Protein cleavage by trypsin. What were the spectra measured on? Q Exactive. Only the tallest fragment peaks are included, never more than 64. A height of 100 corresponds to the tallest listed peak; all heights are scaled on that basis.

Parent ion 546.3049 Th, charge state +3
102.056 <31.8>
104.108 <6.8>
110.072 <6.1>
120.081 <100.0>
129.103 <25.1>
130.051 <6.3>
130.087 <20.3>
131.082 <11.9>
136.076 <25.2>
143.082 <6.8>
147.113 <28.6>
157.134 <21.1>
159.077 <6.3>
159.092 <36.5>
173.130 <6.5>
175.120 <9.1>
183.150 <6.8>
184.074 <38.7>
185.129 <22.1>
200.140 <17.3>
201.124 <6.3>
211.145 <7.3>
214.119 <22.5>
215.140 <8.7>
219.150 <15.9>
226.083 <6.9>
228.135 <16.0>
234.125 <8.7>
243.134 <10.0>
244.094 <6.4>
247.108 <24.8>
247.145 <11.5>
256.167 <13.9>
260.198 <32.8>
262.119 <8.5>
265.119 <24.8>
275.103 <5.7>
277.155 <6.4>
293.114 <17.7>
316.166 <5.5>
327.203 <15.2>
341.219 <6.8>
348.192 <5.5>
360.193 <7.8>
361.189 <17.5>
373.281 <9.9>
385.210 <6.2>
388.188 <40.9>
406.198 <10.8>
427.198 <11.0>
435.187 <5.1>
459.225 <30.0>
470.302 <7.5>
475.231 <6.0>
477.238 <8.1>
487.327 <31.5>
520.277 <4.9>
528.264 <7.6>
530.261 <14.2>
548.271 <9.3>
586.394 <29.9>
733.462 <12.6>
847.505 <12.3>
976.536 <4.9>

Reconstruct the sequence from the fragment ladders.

With a charge of 3+, the precursor at m/z 546.3049 amounts to 1635.893 Da as a neutral molecule.

Beginning at water plus a proton (19.018), read the y ions from the C-terminus:
y1 147.113: +128.095 = K
y2 260.198: +113.085 = L/I
y3 373.281: +113.083 = L/I
y4 487.327: +114.046 = N
y5 586.394: +99.067 = V
y6 733.462: +147.068 = F
y7 847.505: +114.043 = N
Delta mass, final y ion to intact peptide (MH+): 789.40 = residues left unassigned

Series: b; read from: N-terminus; start: a proton (1.007):
b2 293.114: +292.107 = a gap consistent with E + Y
b3 406.198: +113.084 = L/I
b4 477.238: +71.040 = A
b5 548.271: +71.033 = A

Across the two ladders, b 548.271 to the complement of y 847.505: 242.13 = a gap consistent with E + L/I, or K + N

That gives [292.107]LAA[242.13]NFVNLLK; these steps do not settle the rest. Each L may be isoleucine.

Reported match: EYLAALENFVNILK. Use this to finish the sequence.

292.107 = EY (calculated 292.106)
242.13 = LE (calculated 242.127)
Total: 1635.887 Da calculated, 1635.893 Da from the precursor.

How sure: 0.99
Fragment ions:
| m/z | ion |
|---|---|
| 102.056 | a1 |
| 120.081 | imm. F |
| 129.103 | y1-H2O |
| 130.087 | y1-NH3 |
| 136.076 | imm. Y |
| 143.082 | internal-AA |
| 147.113 | y1 |
| 157.134 | internal-LA-CO |
| 185.129 | internal-LA |
| 200.140 | internal-NI-CO |
| 214.119 | internal-VN |
| 215.140 | internal-LE-CO |
| 219.150 | internal-FV-CO |
| 226.083 | internal-EN-H2O |
| 228.135 | internal-NI |
| 234.125 | internal-NF-CO |
| 243.134 | internal-LE |
| 244.094 | internal-EN |
| 247.145 | internal-FV |
| 256.167 | internal-LAA |
| 260.198 | y2 |
| 262.119 | internal-NF |
| 265.119 | a2 |
| 275.103 | b2-H2O |
| 277.155 | internal-YL |
| 293.114 | b2 |
| 327.203 | internal-VNI |
| 341.219 | internal-NIL |
| 348.192 | internal-YLA |
| 361.189 | internal-NFV |
| 373.281 | y3 |
| 385.210 | internal-AALE |
| 388.188 | b3-H2O |
| 406.198 | b3 |
| 459.225 | b4-H2O |
| 470.302 | y4-NH3 |
| 475.231 | internal-NFVN |
| 477.238 | b4 |
| 487.327 | y4 |
| 520.277 | a5 |
| 530.261 | b5-H2O |
| 548.271 | b5 |
| 586.394 | y5 |
| 733.462 | y6 |
| 847.505 | y7 |